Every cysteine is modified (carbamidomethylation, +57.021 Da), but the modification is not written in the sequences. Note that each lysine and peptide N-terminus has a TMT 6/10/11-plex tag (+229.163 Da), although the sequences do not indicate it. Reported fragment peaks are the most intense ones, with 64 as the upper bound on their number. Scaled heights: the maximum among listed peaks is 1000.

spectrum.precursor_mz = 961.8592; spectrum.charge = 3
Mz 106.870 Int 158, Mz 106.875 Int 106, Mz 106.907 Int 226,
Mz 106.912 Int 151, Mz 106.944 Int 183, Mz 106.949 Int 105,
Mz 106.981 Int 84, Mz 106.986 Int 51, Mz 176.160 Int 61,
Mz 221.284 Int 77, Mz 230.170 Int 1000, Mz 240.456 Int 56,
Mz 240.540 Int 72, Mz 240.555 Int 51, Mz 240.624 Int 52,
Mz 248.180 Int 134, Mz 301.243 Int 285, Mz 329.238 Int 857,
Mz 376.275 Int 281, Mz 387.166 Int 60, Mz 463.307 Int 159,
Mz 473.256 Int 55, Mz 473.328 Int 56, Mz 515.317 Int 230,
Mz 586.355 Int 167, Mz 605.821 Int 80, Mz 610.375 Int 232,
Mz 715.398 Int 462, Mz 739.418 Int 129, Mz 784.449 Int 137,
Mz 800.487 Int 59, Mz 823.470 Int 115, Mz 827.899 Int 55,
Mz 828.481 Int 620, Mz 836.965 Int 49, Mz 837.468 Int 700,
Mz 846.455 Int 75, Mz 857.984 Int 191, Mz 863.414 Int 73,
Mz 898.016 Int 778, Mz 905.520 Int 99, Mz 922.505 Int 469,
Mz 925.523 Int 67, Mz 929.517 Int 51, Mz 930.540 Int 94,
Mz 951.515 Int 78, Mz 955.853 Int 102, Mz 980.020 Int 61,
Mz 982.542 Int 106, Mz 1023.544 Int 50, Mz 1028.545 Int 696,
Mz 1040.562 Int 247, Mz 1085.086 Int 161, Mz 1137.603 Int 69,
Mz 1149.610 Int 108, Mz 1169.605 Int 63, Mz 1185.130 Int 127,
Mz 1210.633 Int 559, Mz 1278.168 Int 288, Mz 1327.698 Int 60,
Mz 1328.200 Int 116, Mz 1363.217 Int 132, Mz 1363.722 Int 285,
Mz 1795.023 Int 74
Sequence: VWAEIPDEFKPMGSVEFSK (prob. 99%)
Calculated monoisotopic mass: 2882.5497 Da | Share of listed intensity explained: 71% | Bond coverage: 16 of 18 | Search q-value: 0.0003 | From protein: Aminotransferase (DQK91_00465, A0A6P1ZKY0) | Precursor neutral mass: 2882.556 Da
Peak labels: [(376.275, "y1"), (463.307, "y2"), (610.375, "y3"), (739.418, "y4"), (982.542, "y7"), (1210.633, "y9"), (605.821, "y9^2"), (784.449, "y10^2"), (857.984, "y11^2"), (922.505, "y12^2"), (1028.545, "y14^2"), (1085.086, "y15^2"), (1149.610, "y16^2"), (1185.130, "y17^2"), (1278.168, "y18^2"), (329.238, "b1"), (515.317, "b2"), (586.355, "b3"), (715.398, "b4"), (828.481, "b5"), (1040.562, "b7"), (1169.605, "b8"), (837.468, "b10^2"), (951.515, "b12^2"), (980.020, "b13^2"), (1023.544, "b14^2"), (1137.603, "b16^2"), (301.243, "a1"), (800.487, "a5"), (955.853, "parent-H2O^3"), (387.166, "int(WAE)"), (846.455, "int(PDEFK)"), (230.170, "whole tag")]

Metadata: The sample originates from Oceanidesulfovibrio marinus. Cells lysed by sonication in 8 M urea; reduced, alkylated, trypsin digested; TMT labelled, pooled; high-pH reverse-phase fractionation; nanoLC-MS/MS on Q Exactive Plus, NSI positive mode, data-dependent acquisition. Conditions of this sample: run type: fraction series; strain: CS1; material: cells. Enzymatic digestion was performed using trypsin. MS instrument: Q Exactive Plus | fragmentation: HCD.